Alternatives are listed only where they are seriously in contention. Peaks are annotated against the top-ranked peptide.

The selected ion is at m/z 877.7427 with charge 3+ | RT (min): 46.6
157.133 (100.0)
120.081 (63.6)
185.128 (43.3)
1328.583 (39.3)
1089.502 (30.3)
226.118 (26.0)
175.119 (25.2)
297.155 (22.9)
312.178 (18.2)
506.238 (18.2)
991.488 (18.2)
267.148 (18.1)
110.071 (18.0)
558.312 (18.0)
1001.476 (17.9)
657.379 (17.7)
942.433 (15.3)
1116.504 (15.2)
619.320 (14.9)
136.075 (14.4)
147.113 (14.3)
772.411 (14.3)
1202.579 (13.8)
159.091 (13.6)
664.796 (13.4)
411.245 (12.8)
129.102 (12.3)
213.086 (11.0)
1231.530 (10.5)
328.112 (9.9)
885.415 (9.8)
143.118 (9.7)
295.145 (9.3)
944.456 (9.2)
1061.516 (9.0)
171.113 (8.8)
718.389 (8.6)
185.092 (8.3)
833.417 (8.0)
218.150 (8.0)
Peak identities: y1 +R at 175.119, y2 +H at 312.178, y3 +V at 411.245, y4 +F at 558.312, y5 +V at 657.379, y6 +D at 772.411, y8 +GD at 944.456, y9 +G at 1001.476, y10 +D at 1116.504, y11 +D at 1231.530, y12 +P at 1328.583, y12 2+ at 664.796, b2 +FF at 295.145, b7 at 885.415, b8 +G at 942.433, b9 +F at 1089.502, b10 +I at 1202.579, a2 at 267.148, int. PD-CO at 185.092, int. PD at 213.086, int. PDD at 328.112, imm. H at 110.071, imm. F at 120.081
Proposed peptides: {"FFED[+14.0157]KGFGFITPDDGGDDVFVHR": "very low", "FFE[+14.0157]DKGFGFITPDDGGDDVFVHR": "very low", "FFEDK[+14.0157]GFGFITPDDGGDDVFVHR": "very low"}
Localization is not certain.
Protein: CSD domain-containing protein (PCOR1329_LOCUS19197, A0ABN9WJX9) | Observed mass: 2630.206 Da

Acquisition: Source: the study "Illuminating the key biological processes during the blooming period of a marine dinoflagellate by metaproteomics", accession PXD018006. Derived from Prorocentrum donghaiense. Recorded for this sample: material: cells (field phytoplankton); setting: coastal sea, dinoflagellate bloom area; extract: tryptic peptides, high-pH reversed-phase fraction. Proteolysis: trypsin. Which instrument and fragmentation? Q Exactive HF and HCD.